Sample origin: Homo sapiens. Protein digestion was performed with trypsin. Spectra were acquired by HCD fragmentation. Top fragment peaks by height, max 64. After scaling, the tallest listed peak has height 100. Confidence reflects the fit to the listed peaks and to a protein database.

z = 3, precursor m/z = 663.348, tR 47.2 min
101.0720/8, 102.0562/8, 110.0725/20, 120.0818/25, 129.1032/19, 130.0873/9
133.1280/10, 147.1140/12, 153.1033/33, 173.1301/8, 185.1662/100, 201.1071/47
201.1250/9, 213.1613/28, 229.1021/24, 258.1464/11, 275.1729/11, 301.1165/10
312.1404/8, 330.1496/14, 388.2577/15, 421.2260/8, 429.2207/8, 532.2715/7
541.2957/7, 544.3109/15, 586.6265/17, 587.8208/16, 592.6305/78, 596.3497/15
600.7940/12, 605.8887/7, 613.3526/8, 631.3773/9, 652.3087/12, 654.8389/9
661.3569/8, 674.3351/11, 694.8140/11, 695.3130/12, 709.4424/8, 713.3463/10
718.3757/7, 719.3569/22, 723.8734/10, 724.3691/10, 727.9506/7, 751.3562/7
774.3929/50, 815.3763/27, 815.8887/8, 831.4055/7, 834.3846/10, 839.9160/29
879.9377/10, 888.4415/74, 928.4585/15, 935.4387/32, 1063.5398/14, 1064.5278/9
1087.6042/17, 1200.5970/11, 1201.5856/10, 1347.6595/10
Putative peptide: LVPMTVFHKTDSEDLQK, confident, 99%
Modified residues: none | Theoretical neutral mass: 1987.0085 Da | Bonds covered: 13 of 16 | Source protein: Prolyl endopeptidase-like (PREPL, Q4J6C6) | Location: 455-471 | Species: Homo sapiens | Measured neutral mass: 1987.022 Da | Order not shown by the fragments: L1-V2, S12-D14
What each peak is:
a2	185.1662
y15^3+	592.6305
y15^2+	888.4415
y13^2+	774.3929
int PM-CO	201.1071
y8	935.4387
y14^2+	839.9160
b2	213.1613
imm. F	120.0818
int PM	229.1021
y6	719.3569
imm. H	110.0725
y1-H2O	129.1032
y3	388.2577
int PMT	330.1496
y9	1063.5398
y10^2+	600.7940
y1	147.1140
y2-NH3	258.1464
y11^2+	674.3351
y10	1200.5970
y2	275.1729
int PMTVFH	713.3463
y12^2+ 13C	724.3691
y7	834.3846
y12^2+	723.8734
y11	1347.6595
y1-NH3	130.0873
int TV	201.1250
int VPMT	429.2207
int TV-CO	173.1301
imm. E	102.0562
imm. Q	101.0720
int PMT-H2O	312.1404
y14-NH3^2+	831.4055
y9^2+	532.2715